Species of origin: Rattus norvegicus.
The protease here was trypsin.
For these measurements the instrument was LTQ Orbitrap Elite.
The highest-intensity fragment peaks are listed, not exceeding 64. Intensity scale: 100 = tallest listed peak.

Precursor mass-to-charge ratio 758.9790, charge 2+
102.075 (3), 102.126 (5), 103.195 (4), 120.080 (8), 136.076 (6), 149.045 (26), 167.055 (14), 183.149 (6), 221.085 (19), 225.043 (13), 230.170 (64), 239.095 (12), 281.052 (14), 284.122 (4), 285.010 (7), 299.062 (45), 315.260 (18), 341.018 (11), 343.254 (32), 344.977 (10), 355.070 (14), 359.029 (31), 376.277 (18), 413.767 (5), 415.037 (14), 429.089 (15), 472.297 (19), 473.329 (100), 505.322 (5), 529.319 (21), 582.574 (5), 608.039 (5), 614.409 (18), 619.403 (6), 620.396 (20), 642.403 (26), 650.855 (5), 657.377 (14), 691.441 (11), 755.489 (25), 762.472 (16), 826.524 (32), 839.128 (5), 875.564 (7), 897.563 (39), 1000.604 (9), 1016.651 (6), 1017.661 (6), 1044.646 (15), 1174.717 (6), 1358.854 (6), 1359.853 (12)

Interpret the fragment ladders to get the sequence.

Precursor record: m/z 758.9790 | charge 2+ | neutral mass 1515.943 Da.

From the C-terminus, the y series, with water plus one proton (19.018) as its origin:
y1 376.277: +357.259 = K(+229.16)
y2 473.329: +97.052 = P
y3 620.396: +147.067 = F
y4 691.441: +71.045 = A
y5 762.472: +71.031 = A
y6 875.564: +113.092 = L/I
y ion 1174.717: +299.153 = a gap (could be L/I + W, in either order)
Last y ion to whole peptide (MH+): 342.23 = L/I with the terminal +229.16

b series, N-terminal residue first, counted from a proton (1.007):
b1 343.254: +342.247 = L/I with the terminal +229.16
b2 472.297: +129.043 = E
b3 529.319: +57.022 = G
b4 642.403: +113.084 = L/I
b5 755.489: +113.086 = L/I
b6 826.524: +71.035 = A
b7 897.563: +71.039 = A
From the last b ion up to MH+ less water: 601.38 = residues not identified by this step

So the match is (+229.16)-IEGLLAAFPK(+229.16), and its mass works out to 1515.943 Da. The mass differences alone cannot distinguish L from I.

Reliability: almost certain
Identified fragments:
  473.329 y2
  230.170 whole tag
  897.563 b7
  826.524 b6
  343.254 b1
  642.403 b4
  755.489 b5
  529.319 b3
  620.396 y3
  472.297 b2
  376.277 y1
  315.260 a1
  614.409 a4
  762.472 y5
  691.441 y4
  120.080 imm(F)
  875.564 y6
  1174.717 y9